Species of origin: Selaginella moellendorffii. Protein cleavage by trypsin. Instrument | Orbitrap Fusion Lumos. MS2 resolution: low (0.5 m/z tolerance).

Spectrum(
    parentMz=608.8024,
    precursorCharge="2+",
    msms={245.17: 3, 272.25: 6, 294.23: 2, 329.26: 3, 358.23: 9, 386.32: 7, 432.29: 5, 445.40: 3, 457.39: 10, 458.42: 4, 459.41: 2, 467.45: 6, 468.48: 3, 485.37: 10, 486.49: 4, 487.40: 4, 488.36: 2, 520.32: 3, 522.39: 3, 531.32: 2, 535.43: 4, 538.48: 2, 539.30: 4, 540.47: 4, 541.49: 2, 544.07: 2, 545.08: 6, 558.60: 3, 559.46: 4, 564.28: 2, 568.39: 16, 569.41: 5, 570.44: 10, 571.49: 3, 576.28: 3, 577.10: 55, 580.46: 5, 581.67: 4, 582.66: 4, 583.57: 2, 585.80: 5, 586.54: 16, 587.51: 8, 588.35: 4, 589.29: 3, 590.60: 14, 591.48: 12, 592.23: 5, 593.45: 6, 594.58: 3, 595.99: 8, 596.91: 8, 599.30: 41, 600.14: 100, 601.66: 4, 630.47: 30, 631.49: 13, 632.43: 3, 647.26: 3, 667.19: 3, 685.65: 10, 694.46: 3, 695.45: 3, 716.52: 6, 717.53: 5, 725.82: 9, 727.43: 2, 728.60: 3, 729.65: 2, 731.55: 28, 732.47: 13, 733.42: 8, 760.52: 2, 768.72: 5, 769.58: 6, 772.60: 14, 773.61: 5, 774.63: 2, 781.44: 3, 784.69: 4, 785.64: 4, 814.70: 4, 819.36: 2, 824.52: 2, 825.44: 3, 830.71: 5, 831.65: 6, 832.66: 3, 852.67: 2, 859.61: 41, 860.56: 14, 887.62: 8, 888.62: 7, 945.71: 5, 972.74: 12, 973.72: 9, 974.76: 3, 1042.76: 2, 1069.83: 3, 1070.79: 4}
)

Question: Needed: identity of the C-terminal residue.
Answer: Arginine (R)

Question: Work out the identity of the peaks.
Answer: 272.25 [y2 +PR] | 386.32 [y3 +N] | 457.39 [y4 +A] | 570.44 [y5 +L] | 685.65 [y6 +D] | 772.60 [y7 +S] | 859.61 [y8 +S] | 972.74 [y9 +I] | 245.17 [b2 +M[Oxidation]P] | 358.23 [b3 +I] | 445.40 [b4 +S] | 760.52 [b7 +SDL] | 831.65 [b8 +A] | 945.71 [b9 +N] | 1042.76 [b10 +P] | 600.14 [p-H2O^2+] | 458.42 [y4 isotope] | 571.49 [y5 isotope] | 773.61 [y7 isotope] | 832.66 [b8 isotope] | 860.56 [y8 isotope] | 973.72 [y9 isotope]

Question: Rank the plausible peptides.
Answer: M[Oxidation]PISSDLANPR [99%]

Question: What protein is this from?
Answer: RmlD-like substrate binding domain-containing protein (SELMODRAFT_184467, D8R443), residues 177 to 187.

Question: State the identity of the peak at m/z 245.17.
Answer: m/z: 245.17 | Ion: b2 | Description: the first 2 residues (MP), charge 1+